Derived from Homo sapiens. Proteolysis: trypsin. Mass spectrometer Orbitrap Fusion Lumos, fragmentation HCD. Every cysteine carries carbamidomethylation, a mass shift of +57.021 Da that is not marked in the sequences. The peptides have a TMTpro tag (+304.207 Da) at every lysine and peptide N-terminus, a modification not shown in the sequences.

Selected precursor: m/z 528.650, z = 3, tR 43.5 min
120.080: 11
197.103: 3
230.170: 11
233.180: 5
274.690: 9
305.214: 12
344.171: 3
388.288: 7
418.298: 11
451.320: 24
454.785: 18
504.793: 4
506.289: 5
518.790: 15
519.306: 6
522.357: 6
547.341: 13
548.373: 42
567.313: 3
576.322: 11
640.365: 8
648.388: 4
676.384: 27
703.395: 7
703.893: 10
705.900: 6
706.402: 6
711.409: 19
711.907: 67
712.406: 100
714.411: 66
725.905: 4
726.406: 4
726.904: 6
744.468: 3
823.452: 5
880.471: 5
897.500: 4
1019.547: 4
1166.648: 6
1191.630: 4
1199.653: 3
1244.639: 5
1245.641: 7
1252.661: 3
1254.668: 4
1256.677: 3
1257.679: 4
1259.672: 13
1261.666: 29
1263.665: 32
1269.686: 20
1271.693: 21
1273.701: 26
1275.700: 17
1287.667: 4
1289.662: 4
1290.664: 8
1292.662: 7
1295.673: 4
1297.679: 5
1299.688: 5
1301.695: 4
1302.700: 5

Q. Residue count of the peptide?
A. The peptide has 8 residues.

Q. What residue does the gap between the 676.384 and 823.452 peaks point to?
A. With a residue mass of 147.068, phenylalanine (F) matches the gap of 147.068.

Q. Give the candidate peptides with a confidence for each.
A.
1. LEEFGRPK [firm, 99%]

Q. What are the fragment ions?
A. 548.373 [y2] | 676.384 [b3] | 451.320 [y1] | 454.785 [y5(2+)] | 518.790 [b6(2+)] | 547.341 [b2] | 305.214 [whole tag] | 418.298 [b1] | 120.080 [immonium F] | 274.690 [y2(2+)] | 1166.648 [y7] | 519.306 [y6(2+)] | 823.452 [b4] | 880.471 [b5] | 648.388 [a3] | 1019.547 [b6-NH3] | 567.313 [b7(2+)] | 744.468 [y4-NH3]